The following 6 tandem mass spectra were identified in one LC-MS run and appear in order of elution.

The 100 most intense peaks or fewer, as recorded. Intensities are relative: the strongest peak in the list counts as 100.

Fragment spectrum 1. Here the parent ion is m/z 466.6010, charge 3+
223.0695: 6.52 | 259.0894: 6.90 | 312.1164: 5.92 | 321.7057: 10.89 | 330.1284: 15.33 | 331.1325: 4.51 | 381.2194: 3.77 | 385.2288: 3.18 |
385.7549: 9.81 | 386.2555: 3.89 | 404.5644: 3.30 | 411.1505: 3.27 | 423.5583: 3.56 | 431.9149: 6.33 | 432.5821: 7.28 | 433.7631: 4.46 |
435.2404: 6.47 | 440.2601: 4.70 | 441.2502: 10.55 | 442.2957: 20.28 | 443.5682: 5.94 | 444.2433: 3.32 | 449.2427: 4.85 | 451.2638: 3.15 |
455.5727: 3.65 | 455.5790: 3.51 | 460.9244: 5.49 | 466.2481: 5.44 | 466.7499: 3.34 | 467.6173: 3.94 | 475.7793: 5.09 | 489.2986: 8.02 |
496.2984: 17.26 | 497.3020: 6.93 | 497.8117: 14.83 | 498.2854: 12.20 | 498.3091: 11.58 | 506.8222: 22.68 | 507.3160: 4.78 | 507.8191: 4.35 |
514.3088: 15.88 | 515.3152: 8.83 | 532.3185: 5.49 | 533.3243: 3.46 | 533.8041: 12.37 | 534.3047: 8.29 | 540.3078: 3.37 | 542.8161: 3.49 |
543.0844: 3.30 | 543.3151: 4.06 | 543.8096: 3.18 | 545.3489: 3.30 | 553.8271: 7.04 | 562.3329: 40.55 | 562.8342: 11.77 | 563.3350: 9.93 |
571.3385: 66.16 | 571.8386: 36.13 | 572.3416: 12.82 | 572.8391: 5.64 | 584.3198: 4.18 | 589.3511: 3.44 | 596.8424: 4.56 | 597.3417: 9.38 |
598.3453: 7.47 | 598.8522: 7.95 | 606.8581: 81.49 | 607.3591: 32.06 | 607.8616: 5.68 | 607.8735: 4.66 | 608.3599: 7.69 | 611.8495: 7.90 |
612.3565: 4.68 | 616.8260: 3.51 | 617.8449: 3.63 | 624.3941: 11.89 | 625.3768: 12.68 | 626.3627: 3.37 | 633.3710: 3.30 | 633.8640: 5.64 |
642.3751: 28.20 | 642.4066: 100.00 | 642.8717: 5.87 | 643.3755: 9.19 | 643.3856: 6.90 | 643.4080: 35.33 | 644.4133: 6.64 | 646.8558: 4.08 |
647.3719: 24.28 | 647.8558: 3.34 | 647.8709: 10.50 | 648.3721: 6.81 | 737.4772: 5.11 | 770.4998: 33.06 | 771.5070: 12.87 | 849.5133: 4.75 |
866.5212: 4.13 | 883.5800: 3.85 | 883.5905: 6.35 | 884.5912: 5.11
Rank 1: NAAEELKPRNKK, 0.99
Assignments: 642.4066 [y5+]; 606.8581 [y10++]; 571.3385 [y9++]; 562.3329 [y9-H2O++]; 571.8386 [y9++ M+1]; 770.4998 [y6+]; 607.3591 [y10++ M+1]; 642.3751 [y11++]; 506.8222 [y8++]; 442.2957 [y7++]; 496.2984 [internal KPRN]; 330.1284 [internal AEE]; 497.8117 [y8-H2O++]; 771.5070 [y6+ M+1]; 572.3416 [y9++ M+2]; 625.3768 [y5-NH3+]; 562.8342 [y9-H2O++ M+1]; 498.3091 [y8-H2O++ M+1]; 321.7057 [y5++]; 563.3350 [y9-H2O++ M+2]; 385.7549 [y6++]; 643.3755 [y11++ M+2]; 608.3599 [y10++ M+3]; 497.3020 [internal KPRN M+1]; 312.1164 [internal AEE-H2O]; 642.8717 [y11++ M+1]; 607.8616 [y10++ M+2]; 572.8391 [y9++ M+3]; 633.8640 [y11-NH3++]; 460.9244 [p-NH3+++]; 331.1325 [internal AEE M+1]; 386.2555 [y6++ M+1]; 883.5800 [y7+]; 545.3489 [y4+]; 633.3710 [y11-H2O++]

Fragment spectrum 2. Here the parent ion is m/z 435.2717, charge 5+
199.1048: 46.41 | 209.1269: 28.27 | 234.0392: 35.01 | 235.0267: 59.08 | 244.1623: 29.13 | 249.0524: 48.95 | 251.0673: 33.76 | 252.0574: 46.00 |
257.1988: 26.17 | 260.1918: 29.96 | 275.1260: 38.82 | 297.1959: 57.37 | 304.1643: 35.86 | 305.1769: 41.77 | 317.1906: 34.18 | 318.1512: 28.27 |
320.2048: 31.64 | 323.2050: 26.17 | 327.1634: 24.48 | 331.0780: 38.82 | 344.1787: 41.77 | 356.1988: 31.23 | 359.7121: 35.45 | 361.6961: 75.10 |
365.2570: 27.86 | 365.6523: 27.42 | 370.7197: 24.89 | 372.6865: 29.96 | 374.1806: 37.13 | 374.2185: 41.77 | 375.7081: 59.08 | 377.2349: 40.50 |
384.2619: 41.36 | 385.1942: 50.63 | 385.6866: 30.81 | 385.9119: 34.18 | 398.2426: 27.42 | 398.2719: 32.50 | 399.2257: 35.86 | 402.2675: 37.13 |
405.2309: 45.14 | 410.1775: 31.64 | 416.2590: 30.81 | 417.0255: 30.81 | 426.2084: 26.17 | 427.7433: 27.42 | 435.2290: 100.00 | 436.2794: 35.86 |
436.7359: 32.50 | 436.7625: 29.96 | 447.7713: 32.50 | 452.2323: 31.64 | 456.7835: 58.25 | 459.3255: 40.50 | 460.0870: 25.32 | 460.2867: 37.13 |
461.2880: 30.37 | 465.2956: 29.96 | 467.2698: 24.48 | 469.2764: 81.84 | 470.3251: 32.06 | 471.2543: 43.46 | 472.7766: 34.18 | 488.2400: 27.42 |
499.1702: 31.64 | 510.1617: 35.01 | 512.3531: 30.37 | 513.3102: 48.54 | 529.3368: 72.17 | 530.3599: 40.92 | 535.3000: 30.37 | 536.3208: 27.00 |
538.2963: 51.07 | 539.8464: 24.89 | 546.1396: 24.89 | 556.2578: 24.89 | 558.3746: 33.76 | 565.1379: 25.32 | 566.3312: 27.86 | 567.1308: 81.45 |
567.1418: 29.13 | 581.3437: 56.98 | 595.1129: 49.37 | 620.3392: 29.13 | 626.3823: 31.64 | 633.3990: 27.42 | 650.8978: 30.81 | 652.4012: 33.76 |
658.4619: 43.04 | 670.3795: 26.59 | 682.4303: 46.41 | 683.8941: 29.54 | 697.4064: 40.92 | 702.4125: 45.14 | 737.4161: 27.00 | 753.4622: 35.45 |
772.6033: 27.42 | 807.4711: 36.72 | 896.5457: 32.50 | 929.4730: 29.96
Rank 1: PKAKKEAPAPPKAEAKAKALK, 0.99
Assignments: 529.3368 [y10++]; 456.7835 [y9-NH3++]; 297.1959 [b3+]; 682.4303 [b6+]; 658.4619 [y6+]; 530.3599 [y5+]; 377.2349 [b7++]; 459.3255 [y4+]; 753.4622 [b7+]; 626.3823 [y12++]; 260.1918 [y2+]; 465.2956 [y9++]; 209.1269 [b2-NH3+]; 365.2570 [y7++]

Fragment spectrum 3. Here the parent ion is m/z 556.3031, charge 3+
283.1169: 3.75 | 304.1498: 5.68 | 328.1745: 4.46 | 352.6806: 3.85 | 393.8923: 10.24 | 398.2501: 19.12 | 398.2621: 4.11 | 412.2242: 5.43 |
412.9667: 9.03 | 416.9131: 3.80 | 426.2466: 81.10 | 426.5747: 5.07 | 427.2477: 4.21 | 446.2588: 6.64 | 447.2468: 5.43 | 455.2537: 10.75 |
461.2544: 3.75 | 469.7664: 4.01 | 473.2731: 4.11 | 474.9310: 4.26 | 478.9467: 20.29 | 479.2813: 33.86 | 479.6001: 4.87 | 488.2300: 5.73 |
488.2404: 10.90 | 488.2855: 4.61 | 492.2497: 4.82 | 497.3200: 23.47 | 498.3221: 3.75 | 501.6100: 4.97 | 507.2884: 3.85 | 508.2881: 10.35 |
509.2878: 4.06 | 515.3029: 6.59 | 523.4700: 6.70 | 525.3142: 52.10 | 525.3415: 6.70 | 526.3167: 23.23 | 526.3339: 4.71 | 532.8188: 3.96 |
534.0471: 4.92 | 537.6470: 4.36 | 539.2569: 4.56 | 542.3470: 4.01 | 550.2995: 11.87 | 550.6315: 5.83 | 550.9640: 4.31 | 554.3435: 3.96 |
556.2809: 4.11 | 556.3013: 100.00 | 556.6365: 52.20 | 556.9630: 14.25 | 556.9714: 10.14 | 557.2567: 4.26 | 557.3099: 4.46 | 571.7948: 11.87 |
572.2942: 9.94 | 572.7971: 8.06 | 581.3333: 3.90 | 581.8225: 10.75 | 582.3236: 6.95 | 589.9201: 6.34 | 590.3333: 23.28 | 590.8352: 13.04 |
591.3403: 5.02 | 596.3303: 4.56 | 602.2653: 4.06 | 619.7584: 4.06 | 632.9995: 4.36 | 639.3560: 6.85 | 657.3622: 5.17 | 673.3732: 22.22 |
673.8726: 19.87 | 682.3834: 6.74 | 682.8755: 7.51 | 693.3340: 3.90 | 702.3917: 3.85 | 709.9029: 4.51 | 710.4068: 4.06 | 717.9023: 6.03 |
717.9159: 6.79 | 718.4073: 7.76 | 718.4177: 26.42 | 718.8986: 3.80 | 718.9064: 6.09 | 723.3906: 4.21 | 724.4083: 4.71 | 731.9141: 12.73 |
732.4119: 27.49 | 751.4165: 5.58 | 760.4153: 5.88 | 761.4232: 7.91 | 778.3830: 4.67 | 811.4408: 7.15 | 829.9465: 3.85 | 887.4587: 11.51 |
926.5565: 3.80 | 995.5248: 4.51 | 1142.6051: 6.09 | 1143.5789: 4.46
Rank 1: RTPAVPSAKRDPSVGE, 0.99
Assignments: 556.3013 [p+++]; 426.2466 [b4+]; 556.6365 [p+++ M+1]; 525.3142 [b5+]; 497.3200 [a5+]; 590.3333 [b11++]; 526.3167 [b5+ M+1]; 673.3732 [b13-H2O++]; 673.8726 [b13-H2O++ M+1]; 398.2501 [a4+]; 590.8352 [b11++ M+1]; 731.9141 [b14++]; 550.2995 [p-H2O+++]; 571.7948 [y11++]; 887.4587 [y8+]; 581.8225 [b11-NH3++]; 508.2881 [b5-NH3+]; 556.9714 [p+++ M+2]; 572.2942 [y11++ M+1]; 572.7971 [y11++ M+2]; 582.3236 [b11-NH3++ M+1]; 682.3834 [b13++]; 446.2588 [b9-NH3++]; 760.4153 [b15++]; 550.6315 [p-H2O+++ M+1]; 488.2300 [y5+]; 304.1498 [y3+]; 751.4165 [b15-H2O++]; 591.3403 [b11++ M+2]; 557.3099 [p+++ M+3]; 550.9640 [p-H2O+++ M+2]; 427.2477 [b4+ M+1]; 723.3906 [b14-NH3++]; 509.2878 [b5-NH3+ M+1]; 532.8188 [b10++]; 581.3333 [b11-H2O++]; 498.3221 [a5+ M+1]

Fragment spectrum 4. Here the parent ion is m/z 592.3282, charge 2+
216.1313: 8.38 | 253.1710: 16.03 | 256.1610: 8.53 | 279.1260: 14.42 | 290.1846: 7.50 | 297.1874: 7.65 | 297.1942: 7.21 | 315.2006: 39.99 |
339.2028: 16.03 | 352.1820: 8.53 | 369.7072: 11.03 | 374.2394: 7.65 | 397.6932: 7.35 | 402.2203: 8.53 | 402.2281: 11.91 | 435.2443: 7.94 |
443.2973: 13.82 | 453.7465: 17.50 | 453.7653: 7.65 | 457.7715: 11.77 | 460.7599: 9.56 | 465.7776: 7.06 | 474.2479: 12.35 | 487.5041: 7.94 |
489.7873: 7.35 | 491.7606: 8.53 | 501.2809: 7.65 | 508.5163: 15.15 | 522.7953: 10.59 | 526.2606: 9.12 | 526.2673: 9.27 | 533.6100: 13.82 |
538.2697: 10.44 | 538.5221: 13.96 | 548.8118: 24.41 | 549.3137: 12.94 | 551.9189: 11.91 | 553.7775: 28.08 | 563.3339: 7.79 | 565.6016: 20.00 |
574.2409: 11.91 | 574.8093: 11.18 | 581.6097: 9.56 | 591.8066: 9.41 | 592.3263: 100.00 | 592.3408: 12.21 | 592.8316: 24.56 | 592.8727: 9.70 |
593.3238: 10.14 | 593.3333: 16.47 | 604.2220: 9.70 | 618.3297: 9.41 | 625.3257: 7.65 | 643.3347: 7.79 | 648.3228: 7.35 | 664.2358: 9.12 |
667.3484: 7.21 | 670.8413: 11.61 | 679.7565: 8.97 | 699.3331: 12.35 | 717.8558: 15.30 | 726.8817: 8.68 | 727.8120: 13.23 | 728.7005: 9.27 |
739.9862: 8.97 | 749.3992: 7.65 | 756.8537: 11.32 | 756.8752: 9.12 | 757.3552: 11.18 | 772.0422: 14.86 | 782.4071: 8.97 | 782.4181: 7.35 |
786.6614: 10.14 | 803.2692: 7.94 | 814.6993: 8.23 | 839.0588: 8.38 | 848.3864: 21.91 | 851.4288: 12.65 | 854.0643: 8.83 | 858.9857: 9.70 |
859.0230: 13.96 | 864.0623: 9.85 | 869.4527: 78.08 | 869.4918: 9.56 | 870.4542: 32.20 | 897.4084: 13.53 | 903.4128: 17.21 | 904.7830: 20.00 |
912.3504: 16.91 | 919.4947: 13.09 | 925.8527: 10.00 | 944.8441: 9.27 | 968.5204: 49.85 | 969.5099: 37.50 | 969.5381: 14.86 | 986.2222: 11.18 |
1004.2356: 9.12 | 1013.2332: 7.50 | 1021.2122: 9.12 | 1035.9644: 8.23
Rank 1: SKVSSFLRPY, 0.90
Assignments: 592.3263 [p++]; 869.4527 [y7+]; 968.5204 [y8+]; 315.2006 [b3+]; 870.4542 [y7+ M+1]; 592.8316 [p++ M+1]; 548.8118 [y9++]; 593.3333 [p++ M+2]; 549.3137 [y9++ M+1]; 851.4288 [y7-H2O+]; 402.2281 [b4+]; 618.3297 [b6-H2O+]; 216.1313 [b2+]; 374.2394 [a4+]; 782.4181 [y6+]; 297.1942 [b3-H2O+]

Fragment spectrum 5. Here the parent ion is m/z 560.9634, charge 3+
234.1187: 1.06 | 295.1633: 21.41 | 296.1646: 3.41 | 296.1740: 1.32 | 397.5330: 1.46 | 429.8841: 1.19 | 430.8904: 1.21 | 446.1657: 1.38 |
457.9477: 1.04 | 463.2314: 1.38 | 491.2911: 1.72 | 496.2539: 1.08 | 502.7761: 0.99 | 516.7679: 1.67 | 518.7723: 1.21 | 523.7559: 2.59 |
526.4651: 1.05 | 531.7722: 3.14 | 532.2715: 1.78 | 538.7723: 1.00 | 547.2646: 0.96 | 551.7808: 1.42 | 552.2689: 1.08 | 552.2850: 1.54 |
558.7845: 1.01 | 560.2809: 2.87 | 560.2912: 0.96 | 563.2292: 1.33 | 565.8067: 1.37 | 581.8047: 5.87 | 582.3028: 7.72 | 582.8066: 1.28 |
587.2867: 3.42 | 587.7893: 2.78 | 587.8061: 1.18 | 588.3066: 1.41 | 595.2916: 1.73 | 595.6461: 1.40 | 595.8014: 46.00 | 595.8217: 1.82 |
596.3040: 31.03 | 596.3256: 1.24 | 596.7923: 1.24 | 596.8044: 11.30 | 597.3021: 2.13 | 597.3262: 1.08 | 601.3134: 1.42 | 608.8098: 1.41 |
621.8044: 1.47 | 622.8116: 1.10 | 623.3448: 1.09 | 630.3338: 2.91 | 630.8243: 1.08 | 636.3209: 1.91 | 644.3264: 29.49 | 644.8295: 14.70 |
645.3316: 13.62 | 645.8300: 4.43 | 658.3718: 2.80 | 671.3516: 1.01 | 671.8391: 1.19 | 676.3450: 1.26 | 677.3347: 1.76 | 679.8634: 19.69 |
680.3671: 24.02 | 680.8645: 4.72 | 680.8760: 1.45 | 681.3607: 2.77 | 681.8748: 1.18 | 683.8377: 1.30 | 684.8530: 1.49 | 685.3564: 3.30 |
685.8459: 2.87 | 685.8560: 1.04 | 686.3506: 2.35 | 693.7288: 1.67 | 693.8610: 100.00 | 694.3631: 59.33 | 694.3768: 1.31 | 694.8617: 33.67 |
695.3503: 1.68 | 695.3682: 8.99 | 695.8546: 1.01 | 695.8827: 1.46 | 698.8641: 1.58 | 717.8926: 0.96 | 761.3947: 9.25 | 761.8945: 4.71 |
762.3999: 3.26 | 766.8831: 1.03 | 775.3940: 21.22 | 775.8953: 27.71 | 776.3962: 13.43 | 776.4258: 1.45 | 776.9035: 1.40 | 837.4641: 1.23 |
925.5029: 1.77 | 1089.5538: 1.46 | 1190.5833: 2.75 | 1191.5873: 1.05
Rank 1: KGNYSERVGAGAPVYL, 0.90
Assignments: 693.8610 [b14++]; 694.3631 [b14++ M+1]; 595.8014 [b12++]; 694.8617 [b14++ M+2]; 596.3040 [b12++ M+1]; 644.3264 [b13++]; 775.8953 [b15++ M+1]; 295.1633 [y2+]; 775.3940 [b15++]; 644.8295 [b13++ M+1]; 645.3316 [b13++ M+2]; 776.3962 [b15++ M+2]; 596.8044 [b12++ M+2]; 695.3682 [b14++ M+3]; 645.8300 [b13++ M+3]; 587.2867 [b12-NH3++]; 296.1646 [y2+ M+1]; 685.3564 [b14-NH3++]; 531.7722 [b10++]; 587.7893 [b12-NH3++ M+1]; 1190.5833 [b12+]; 597.3021 [b12++ M+3]; 532.2715 [b10++ M+1]; 491.2911 [y4+]; 684.8530 [b14-H2O++]; 601.3134 [y12-NH3++]; 776.9035 [b15++ M+3]; 463.2314 [b4+]; 496.2539 [b9++]; 1191.5873 [b12+ M+1]; 685.8560 [b14-NH3++ M+1]; 766.8831 [b15-NH3++]

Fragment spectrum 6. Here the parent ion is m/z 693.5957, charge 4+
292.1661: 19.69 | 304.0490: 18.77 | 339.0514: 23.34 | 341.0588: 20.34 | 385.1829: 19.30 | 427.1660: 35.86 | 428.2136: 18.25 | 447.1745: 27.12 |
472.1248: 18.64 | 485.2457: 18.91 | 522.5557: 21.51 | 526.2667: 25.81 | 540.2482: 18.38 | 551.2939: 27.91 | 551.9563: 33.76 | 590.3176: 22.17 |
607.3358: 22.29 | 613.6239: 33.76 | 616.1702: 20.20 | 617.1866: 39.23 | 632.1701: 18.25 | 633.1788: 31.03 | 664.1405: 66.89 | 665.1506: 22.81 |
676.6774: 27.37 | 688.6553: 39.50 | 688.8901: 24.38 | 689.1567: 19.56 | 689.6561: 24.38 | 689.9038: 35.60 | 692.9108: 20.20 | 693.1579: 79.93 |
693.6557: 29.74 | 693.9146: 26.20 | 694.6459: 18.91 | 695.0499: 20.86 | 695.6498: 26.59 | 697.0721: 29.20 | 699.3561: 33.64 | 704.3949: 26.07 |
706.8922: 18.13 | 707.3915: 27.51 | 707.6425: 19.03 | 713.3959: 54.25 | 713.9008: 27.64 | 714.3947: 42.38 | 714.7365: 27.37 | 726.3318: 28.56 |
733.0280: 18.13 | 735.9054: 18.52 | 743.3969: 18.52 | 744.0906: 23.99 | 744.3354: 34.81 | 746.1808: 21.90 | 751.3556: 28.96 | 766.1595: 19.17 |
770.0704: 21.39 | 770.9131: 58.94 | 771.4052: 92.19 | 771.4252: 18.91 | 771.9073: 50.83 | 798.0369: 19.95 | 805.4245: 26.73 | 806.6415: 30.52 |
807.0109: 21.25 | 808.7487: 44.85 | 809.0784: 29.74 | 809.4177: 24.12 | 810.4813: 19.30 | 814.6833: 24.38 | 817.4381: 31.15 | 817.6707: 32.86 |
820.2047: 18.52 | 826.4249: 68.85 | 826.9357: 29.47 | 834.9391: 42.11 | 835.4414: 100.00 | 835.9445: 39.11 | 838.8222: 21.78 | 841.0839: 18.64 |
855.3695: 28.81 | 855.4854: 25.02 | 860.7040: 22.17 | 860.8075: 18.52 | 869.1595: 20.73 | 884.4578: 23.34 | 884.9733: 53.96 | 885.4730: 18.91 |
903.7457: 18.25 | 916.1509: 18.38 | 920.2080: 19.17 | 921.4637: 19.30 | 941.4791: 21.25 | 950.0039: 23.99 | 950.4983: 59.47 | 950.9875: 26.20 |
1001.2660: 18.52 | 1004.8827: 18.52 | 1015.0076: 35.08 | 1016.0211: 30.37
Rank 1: EMSPLWEMVQDGIDLKSIKWTQH, 0.90
Assignments: 826.4249 [y14-NH3++]; 770.9131 [y13++]; 713.3959 [y12++]; 808.7487 [y20+++]; 834.9391 [y14++]; 427.1660 [b4-H2O+]; 744.3354 [b6+]; 699.3561 [y5+]; 809.0784 [y20+++ M+1]; 855.3695 [b7-H2O+]; 726.3318 [b6-H2O+]; 713.9008 [y12++ M+1]; 676.6774 [y17+++]; 704.3949 [y12-H2O++]; 526.2667 [internal PLWE]; 809.4177 [y20+++ M+2]; 941.4791 [y16-NH3++]; 385.1829 [y3+]; 540.2482 [b5-H2O+]

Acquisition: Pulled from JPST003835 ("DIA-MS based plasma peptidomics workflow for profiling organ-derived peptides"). Sample species: Mus musculus. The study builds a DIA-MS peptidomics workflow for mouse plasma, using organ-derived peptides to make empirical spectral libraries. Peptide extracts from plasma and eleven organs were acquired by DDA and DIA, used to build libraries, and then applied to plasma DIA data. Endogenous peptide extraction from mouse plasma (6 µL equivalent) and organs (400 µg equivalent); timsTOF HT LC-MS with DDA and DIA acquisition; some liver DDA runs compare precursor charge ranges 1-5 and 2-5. The sample: material: kidney; extract: endogenous peptide extract. Protease: none. Acquired on timsTOF HT.